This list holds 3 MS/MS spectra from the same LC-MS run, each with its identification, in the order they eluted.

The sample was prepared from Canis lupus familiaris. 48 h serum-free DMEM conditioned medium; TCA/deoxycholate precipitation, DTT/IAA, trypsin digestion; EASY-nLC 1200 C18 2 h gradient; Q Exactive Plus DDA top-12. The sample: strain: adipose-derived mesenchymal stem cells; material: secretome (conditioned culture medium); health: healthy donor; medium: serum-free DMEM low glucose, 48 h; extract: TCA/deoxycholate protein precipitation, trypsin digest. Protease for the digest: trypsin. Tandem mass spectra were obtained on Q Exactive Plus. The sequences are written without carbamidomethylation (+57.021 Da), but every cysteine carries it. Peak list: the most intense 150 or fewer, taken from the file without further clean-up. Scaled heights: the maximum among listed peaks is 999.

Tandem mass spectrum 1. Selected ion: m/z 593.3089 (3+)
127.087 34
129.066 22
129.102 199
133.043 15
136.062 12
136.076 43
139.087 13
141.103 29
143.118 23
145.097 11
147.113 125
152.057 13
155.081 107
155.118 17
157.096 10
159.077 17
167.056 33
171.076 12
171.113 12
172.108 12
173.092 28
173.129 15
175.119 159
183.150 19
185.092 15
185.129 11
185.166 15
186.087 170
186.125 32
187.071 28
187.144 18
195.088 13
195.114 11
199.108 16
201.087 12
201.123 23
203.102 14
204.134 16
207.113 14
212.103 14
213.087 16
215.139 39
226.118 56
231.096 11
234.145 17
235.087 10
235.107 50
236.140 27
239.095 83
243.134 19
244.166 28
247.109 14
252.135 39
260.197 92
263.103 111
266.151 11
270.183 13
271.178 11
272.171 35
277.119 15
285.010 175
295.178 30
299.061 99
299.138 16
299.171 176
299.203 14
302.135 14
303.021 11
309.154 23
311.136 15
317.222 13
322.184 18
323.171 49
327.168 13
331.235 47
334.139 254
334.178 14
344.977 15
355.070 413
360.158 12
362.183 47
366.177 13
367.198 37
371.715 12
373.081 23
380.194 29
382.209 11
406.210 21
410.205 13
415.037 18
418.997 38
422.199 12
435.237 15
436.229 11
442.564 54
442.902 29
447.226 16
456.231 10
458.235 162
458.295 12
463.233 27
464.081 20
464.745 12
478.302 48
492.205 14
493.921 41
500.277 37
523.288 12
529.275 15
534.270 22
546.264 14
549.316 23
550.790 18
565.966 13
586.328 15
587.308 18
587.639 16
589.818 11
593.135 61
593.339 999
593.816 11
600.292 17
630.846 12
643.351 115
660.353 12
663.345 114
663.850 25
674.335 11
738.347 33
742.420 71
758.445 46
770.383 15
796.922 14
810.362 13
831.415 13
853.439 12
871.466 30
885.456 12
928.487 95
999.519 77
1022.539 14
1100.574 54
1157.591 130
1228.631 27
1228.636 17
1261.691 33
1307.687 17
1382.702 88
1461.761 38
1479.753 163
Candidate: QGLPGPAGTAGEVGKPGER 0.99
Error: -3.9 ppm | Peptide ends: one end was not made by the enzyme | Residues the ladder does not order: Q1-G2, P16-E18
Labelled peaks:
- 299.17: b3
- 186.09: b2
- 1479.75: y16
- 458.24: y4
- 175.12: y1
- 1157.59: y12
- 643.35: y6
- 663.35: y14++
- 928.49: y9
- 1382.70: y15
- 999.52: y10
- 742.42: y7
- 226.12: internal-GPA
- 1100.57: y11
- 323.17: internal-PGPA
- 493.92: y16+++
- 252.14: internal-PGP
- 1461.76: y16-H2O
- 871.47: y8
- 380.19: internal-PGPAG
- 1228.63: y13
- 663.85: y14++ isotope
- 550.79: y11++
- 322.18: y6++
- 587.31: parent-H2O+++
- 1307.69: y14-H2O
- 587.64: parent-H2O+++ isotope
- 435.24: b5-H2O
- 586.33: y5
- 796.92: y17++
- 327.17: internal-PAGT
- 371.72: y7++
- 660.35: b8-H2O
- 464.75: y9++
- 271.18: a3
- 436.23: y8++
- 456.23: y9-NH3++

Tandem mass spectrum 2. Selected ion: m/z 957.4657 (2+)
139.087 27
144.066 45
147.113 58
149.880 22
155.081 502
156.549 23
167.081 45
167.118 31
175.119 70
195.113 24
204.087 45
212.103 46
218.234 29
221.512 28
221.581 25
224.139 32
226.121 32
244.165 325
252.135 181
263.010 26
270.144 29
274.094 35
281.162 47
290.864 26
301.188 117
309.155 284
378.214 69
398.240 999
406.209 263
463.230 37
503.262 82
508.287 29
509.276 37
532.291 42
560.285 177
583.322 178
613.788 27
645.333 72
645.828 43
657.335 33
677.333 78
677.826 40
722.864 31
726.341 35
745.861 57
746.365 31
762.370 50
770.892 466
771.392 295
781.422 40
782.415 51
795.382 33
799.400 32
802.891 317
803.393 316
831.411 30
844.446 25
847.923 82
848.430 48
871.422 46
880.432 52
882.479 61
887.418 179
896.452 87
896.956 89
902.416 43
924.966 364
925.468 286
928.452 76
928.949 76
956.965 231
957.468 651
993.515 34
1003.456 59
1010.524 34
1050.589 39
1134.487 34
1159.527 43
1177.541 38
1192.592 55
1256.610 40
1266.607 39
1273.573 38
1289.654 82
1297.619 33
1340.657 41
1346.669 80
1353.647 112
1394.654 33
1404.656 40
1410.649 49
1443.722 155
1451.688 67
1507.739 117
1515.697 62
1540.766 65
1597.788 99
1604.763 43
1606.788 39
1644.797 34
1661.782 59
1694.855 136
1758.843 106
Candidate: GPPGPPGPPGVTGM[Oxidation]DGQPGPK as its M+1 isotope 0.99
Residues the ladder does not order: G10-V11, G13-D15, G16-Q17
Labelled peaks:
- 398.24: y4
- 957.47: parent++ isotope
- 155.08: b2
- 770.89: y17-CH4SO++
- 924.97: parent-CH4SO++
- 244.17: y2
- 802.89: y17++
- 803.39: y17++ isotope
- 771.39: y17-CH4SO++ isotope
- 925.47: parent-CH4SO++ isotope
- 309.16: b4
- 406.21: b5
- 956.97: parent++
- 252.14: b3
- 583.32: y6
- 560.29: b7
- 1443.72: y16-CH4SO
- 1694.86: y19-CH4SO
- 1507.74: y16
- 301.19: y3
- 1353.65: y14
- 1758.84: y19
- 1597.79: y18-CH4SO
- 896.96: y20-CH4SO++ isotope
- 896.45: y20-CH4SO++
- 1289.65: y14-CH4SO
- 503.26: b6
- 1346.67: y15-CH4SO
- 677.33: y14++
- 928.95: y20++ isotope
- 928.45: y20++
- 378.21: a5
- 1451.69: b17-CH4SO
- 1515.70: b17
- 1003.46: y10
- 1661.78: y18
- 147.11: y1
- 745.86: y16-NH3++
- 1192.59: y13-CH4SO
- 1410.65: y15
- 281.16: a4
- 871.42: y19-NH3++
- 1159.53: y12
- 902.42: y9
- 1604.76: y17
- 532.29: a7
- 1256.61: y13
- 1266.61: b15-CH4SO
- 509.28: y5-NH3
- 1644.80: y18-NH3
- 993.52: b12-H2O
- 657.34: b8
- 226.12: internal-QP
- 799.40: y18-CH4SO++
- 224.14: a3
- 746.37: y16-NH3++ isotope
- 167.12: internal-PP-CO
- 831.41: y18++
- 195.11: internal-PP

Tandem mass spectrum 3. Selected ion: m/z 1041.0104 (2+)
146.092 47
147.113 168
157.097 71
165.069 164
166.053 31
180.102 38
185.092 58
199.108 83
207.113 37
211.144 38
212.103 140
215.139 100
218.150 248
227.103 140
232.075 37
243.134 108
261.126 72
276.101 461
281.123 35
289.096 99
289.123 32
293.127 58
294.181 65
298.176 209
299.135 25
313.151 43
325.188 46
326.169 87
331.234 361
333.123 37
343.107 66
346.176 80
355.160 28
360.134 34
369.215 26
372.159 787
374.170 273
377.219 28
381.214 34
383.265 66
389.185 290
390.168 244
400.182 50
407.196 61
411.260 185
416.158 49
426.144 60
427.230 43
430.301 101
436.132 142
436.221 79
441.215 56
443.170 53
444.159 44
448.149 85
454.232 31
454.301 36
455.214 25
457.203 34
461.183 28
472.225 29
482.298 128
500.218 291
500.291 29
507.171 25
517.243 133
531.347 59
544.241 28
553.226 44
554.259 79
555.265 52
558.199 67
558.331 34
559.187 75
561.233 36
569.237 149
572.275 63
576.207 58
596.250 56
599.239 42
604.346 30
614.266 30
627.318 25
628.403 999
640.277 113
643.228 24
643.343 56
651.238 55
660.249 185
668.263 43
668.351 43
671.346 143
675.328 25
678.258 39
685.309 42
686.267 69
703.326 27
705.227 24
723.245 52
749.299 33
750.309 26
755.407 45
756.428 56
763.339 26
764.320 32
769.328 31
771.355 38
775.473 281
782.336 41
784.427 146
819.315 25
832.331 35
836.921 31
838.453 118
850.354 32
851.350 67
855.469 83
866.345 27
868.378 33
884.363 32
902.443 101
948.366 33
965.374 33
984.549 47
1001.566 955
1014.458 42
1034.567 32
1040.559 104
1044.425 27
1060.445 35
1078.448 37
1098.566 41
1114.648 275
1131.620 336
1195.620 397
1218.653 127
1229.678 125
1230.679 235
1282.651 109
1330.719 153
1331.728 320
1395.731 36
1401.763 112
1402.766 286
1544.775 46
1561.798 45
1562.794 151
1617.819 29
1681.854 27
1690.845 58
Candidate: ELM[Oxidation]QCATDLPEFPTVLAK as its M+2 isotope 0.99
Residues the ladder does not order: E1-L2, P10-E11
Labelled peaks:
- 628.40: y6
- 1001.57: y9
- 372.16: b3-H2O
- 276.10: internal-M[Oxidation]Q
- 331.23: y3
- 1331.73: y12 isotope
- 500.22: b4-H2O
- 389.19: internal-LM[Oxidation]Q
- 1402.77: y13 isotope
- 775.47: y7
- 1114.65: y10
- 374.17: internal-PEF
- 218.15: y2
- 390.17: b3
- 1230.68: y11 isotope
- 298.18: internal-PTV
- 660.25: b5-H2O
- 411.26: internal-PTVL
- 147.11: y1
- 1330.72: y12
- 1562.79: y14 isotope
- 436.13: internal-M[Oxidation]QC
- 227.10: internal-PE
- 482.30: internal-PTVLA
- 1229.68: y11
- 1401.76: y13
- 243.13: b2
- 430.30: y4
- 215.14: a2
- 289.10: internal-QC
- 326.17: b3-CH4SO
- 448.15: internal-CATD
- 199.11: internal-PT
- 346.18: internal-FPT
- 261.13: internal-LM[Oxidation]
- 572.28: internal-PEFPT
- 531.35: y5
- 1544.78: y14-NH3
- 1561.80: y14
- 1014.46: b9-CH4SO
- 678.26: b5
- 211.14: internal-LP
- 333.12: internal-CAT
- 232.08: internal-CA
- 1078.45: b9
- 1060.45: b9-H2O
- 832.33: b7-H2O
- 360.13: internal-QCA
- 965.37: b8
- 749.30: b6
- 454.23: b4-CH4SO
- 836.92: y15-NH3++
- 461.18: internal-QCAT
- 750.31: b6 isotope
- 455.21: internal-DLPE
- 507.17: internal-M[Oxidation]QCA